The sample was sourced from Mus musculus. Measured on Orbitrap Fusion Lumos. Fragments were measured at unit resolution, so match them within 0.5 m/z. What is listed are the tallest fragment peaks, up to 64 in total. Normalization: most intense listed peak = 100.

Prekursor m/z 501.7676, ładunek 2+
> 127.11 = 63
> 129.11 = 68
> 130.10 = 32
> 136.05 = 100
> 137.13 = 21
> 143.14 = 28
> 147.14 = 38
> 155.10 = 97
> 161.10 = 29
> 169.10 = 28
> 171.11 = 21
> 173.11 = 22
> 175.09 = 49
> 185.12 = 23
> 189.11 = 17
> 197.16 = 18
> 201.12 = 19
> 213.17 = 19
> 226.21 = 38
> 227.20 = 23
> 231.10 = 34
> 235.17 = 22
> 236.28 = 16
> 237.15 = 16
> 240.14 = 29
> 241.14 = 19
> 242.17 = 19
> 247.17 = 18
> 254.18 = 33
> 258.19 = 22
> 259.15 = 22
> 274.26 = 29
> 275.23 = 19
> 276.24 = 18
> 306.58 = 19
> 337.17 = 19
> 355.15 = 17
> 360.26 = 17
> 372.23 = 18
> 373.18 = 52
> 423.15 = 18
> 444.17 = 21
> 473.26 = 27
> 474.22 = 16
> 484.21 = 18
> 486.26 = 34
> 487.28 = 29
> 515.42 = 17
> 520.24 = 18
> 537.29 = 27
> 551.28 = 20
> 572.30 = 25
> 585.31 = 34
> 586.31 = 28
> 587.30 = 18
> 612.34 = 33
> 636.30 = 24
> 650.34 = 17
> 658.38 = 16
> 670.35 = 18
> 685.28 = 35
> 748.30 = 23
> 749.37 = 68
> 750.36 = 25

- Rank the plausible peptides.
  #1 GPVLVNM[+15.9949]EK (near certain)

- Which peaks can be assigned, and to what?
  127.11 -> a2 | 129.11 -> y1-H2O | 147.14 -> y1 | 155.10 -> b2 | 226.21 -> a3 | 254.18 -> b3 | 258.19 -> y2-H2O | 423.15 -> y3 | 473.26 -> y8²⁺ | 520.24 -> y4-NH3 | 537.29 -> y4 | 636.30 -> y5 | 749.37 -> y6 | 750.36 -> y6+i

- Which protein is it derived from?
  von Willebrand factor A domain-containing protein 8 (Vwa8, Q8CC88), residues 1075 to 1083.

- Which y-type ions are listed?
  y1, y3, y4, y5, y6 and y8.